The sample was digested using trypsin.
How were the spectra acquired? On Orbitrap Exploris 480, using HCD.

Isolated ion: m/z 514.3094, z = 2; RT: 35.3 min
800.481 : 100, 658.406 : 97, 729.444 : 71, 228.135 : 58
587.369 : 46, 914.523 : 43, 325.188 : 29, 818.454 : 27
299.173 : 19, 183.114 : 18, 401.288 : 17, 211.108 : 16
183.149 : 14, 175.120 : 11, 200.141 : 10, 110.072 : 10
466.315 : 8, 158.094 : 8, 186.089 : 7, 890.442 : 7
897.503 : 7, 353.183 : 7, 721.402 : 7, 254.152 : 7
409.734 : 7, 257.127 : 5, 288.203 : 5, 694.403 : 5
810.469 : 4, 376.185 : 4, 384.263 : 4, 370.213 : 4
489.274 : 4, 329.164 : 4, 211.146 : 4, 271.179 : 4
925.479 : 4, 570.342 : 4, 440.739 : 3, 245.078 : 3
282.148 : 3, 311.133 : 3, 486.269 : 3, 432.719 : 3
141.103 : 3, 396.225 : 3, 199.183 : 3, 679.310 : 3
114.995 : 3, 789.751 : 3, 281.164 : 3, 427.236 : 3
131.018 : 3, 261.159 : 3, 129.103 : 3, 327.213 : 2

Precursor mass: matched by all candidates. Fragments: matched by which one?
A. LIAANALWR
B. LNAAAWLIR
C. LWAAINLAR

The answer is LNAAAWLIR, option B.

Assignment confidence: 99%
Annotated peaks: 175.120 -> y1, 288.203 -> y2, 401.288 -> y3, 587.369 -> y4, 658.406 -> y5, 729.444 -> y6, 800.481 -> y7, 914.523 -> y8, 228.135 -> b2, 299.173 -> b3, 370.213 -> b4, 158.094 -> y1-NH3, 384.263 -> y3-NH3, 570.342 -> y4-NH3, 897.503 -> y8-NH3, 211.108 -> b2-NH3, 281.164 -> b3-H2O, 282.148 -> b3-NH3, 353.183 -> b4-NH3, 200.141 -> a2, 271.179 -> a3, 186.089 -> int. NA, 257.127 -> int. NAA, 329.164 -> int. AAW